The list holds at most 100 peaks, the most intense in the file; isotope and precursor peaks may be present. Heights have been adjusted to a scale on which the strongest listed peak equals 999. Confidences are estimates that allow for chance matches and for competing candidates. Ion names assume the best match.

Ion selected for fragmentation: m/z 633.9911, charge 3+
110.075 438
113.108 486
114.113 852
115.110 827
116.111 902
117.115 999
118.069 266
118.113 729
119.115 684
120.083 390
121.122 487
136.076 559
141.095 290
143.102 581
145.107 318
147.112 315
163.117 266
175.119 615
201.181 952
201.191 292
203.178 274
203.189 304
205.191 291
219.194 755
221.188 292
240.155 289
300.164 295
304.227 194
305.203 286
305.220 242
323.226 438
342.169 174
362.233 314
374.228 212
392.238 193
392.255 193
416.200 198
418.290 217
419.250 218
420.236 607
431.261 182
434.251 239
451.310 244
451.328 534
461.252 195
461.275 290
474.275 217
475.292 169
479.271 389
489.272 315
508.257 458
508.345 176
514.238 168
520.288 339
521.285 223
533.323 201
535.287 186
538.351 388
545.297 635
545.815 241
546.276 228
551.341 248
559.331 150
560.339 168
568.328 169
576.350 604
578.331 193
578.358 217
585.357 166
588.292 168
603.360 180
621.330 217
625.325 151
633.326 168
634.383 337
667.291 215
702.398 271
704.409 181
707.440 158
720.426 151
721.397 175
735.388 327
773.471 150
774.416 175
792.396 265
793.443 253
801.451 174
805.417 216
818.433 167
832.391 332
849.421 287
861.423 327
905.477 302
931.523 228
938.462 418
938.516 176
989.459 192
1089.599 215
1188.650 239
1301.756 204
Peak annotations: y1 = 175.119, y4 = 508.257, y5 = 621.330, y6 = 735.388, y7 = 849.421, b1 = 392.238, b2 = 479.271, b3 = 578.358, b7 = 938.462, y7-NH3 = 832.391, y7-H2O(2+) = 416.200, b2-H2O = 461.275, b3-H2O = 560.339, b6-H2O = 805.417, reporter = 113.108, reporter = 114.113, reporter = 115.110, reporter = 116.111, reporter = 117.115, reporter = 118.113, reporter = 119.115, reporter = 121.122
Proposed peptide: [+304.2054]-SSVTGSDINNLAFDR (confidence 0.99)
Formula: C73[13C]7H130N23[15N]O29; Calculated monoisotopic mass: 1898.9641 Da; Share of listed intensity explained: 32%; Backbone bonds with an ion: 9 of 14; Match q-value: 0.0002; Measured neutral mass: 1898.951 Da

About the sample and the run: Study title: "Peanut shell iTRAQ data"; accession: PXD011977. Organism: Arachis hypogaea. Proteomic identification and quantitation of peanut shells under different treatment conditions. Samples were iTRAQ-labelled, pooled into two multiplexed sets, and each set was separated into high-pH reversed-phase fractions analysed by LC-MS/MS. Conditions of this sample: run type: fraction series; material: shell; extract: high-pH reversed-phase peptide fraction; itraq channels: mixed treatment conditions. Cleaved with trypsin. Run on TripleTOF 5600.